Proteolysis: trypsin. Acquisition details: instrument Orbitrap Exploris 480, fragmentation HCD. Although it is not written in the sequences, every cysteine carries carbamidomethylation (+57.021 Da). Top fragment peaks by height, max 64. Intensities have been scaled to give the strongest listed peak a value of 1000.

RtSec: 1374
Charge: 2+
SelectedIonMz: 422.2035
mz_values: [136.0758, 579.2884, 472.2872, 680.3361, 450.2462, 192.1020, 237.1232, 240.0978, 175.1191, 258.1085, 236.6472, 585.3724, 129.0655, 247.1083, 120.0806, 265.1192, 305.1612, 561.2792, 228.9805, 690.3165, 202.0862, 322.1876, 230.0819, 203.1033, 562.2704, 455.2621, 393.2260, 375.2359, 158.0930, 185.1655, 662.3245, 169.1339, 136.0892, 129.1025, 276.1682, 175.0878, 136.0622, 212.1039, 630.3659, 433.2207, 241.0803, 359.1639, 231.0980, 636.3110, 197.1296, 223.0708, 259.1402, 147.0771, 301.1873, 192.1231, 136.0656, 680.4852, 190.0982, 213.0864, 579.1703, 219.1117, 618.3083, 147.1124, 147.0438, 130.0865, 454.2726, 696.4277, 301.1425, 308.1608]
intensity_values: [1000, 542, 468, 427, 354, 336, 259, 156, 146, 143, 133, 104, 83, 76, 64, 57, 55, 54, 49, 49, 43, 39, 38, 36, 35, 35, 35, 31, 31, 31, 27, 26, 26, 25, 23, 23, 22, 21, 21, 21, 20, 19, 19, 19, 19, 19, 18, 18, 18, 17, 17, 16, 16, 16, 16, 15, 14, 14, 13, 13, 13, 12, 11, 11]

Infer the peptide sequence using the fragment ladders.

Precursor: m/z 422.2035; charge: 2+; neutral mass: 842.392 Da.

From the C-terminus, the y series, with water plus one proton (19.018) as its origin:
y1 175.1191: +156.1013 = R
y2 322.1876: +147.0685 = F
y3 393.2260: +71.0384 = A
y4 450.2462: +57.0202 = G
y5 579.2884: +129.0422 = E
y6 680.3361: +101.0477 = T
Beyond the last y ion, up to the whole peptide (MH+): 163.06 = Y

The matched sequence, YTEGAFR, has a theoretical mass of 842.392 Da.

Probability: 99%
Fragment ions: 175.1191 (y1); 322.1876 (y2); 393.2260 (y3); 450.2462 (y4); 579.2884 (y5); 680.3361 (y6); 265.1192 (b2); 158.0930 (y1-NH3); 305.1612 (y2-NH3); 433.2207 (y4-NH3); 561.2792 (y5-H2O); 662.3245 (y6-H2O); 247.1083 (b2-H2O); 237.1232 (a2); 129.0655 (internal-GA); 203.1033 (internal-TE-CO); 213.0864 (internal-TE-H2O); 219.1117 (internal-AF); 231.0980 (internal-TE); 240.0978 (internal-EGA-H2O); 258.1085 (internal-EGA); 120.0806 (immonium F); 136.0758 (immonium Y)